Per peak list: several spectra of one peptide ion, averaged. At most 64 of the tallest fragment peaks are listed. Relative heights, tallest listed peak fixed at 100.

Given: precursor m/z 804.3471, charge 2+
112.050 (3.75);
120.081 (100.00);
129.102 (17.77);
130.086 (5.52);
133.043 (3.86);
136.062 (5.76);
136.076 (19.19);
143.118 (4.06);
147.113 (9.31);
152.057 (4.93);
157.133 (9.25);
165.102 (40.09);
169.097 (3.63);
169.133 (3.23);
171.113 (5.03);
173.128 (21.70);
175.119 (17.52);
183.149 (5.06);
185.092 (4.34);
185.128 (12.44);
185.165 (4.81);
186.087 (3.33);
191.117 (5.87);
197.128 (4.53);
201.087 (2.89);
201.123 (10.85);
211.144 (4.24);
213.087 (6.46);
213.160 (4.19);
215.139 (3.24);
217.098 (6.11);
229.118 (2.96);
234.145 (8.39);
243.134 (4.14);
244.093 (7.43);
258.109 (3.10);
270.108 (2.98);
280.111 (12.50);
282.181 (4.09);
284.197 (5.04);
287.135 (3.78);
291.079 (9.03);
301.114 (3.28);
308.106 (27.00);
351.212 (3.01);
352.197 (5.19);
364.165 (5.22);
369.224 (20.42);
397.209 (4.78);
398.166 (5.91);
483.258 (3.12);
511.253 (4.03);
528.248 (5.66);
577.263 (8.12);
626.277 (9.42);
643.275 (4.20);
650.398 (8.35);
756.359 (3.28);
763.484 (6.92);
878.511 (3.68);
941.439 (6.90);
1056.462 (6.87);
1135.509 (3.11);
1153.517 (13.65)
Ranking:
  FC(cam)FPN(deam)GQLDMYSK (prob. 0.99)
Mods: carbamidomethylation on C2 and deamidation on N5; Chemical formula: C72H102N16O22S2; Explained intensity: 54%; Backbone bonds with an ion: 10 of 12
Ions assigned:
112.050 (3.75) [none];
120.081 (100.00) [imm. F];
129.102 (17.77) [y1-H2O];
130.086 (5.52) [y1-NH3];
133.043 (3.86) [imm. C(cam)];
136.062 (5.76) [none];
136.076 (19.19) [imm. Y];
143.118 (4.06) [none];
147.113 (9.31) [y1];
152.057 (4.93) [none];
157.133 (9.25) [none];
165.102 (40.09) [none];
169.097 (3.63) [none];
169.133 (3.23) [none];
171.113 (5.03) [none];
173.128 (21.70) [none];
175.119 (17.52) [none];
183.149 (5.06) [none];
185.092 (4.34) [internal PN(deam)-CO];
185.128 (12.44) [none];
185.165 (4.81) [none];
186.087 (3.33) [internal GQ];
191.117 (5.87) [none];
197.128 (4.53) [none];
201.087 (2.89) [none];
201.123 (10.85) [internal LD-CO];
211.144 (4.24) [none];
213.087 (6.46) [internal PN(deam)];
213.160 (4.19) [none];
215.139 (3.24) [none];
217.098 (6.11) [none];
229.118 (2.96) [internal LD];
234.145 (8.39) [y2];
243.134 (4.14) [none];
244.093 (7.43) [none];
258.109 (3.10) [none];
270.108 (2.98) [internal PN(deam)G];
280.111 (12.50) [a2];
282.181 (4.09) [none];
284.197 (5.04) [none];
287.135 (3.78) [none];
291.079 (9.03) [none];
301.114 (3.28) [internal N(deam)GQ];
308.106 (27.00) [b2];
351.212 (3.01) [none];
352.197 (5.19) [none];
364.165 (5.22) [none];
369.224 (20.42) [none];
397.209 (4.78) [y3];
398.166 (5.91) [internal PN(deam)GQ];
483.258 (3.12) [none];
511.253 (4.03) [internal PN(deam)GQL];
528.248 (5.66) [y4];
577.263 (8.12) [y10^2];
626.277 (9.42) [internal PN(deam)GQLD];
643.275 (4.20) [y5];
650.398 (8.35) [none];
756.359 (3.28) [y6];
763.484 (6.92) [none];
878.511 (3.68) [none];
941.439 (6.90) [y8];
1056.462 (6.87) [y9];
1135.509 (3.11) [y10-H2O];
1153.517 (13.65) [y10]

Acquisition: The sample is from Escherichia coli. Fragmentation method: HCD.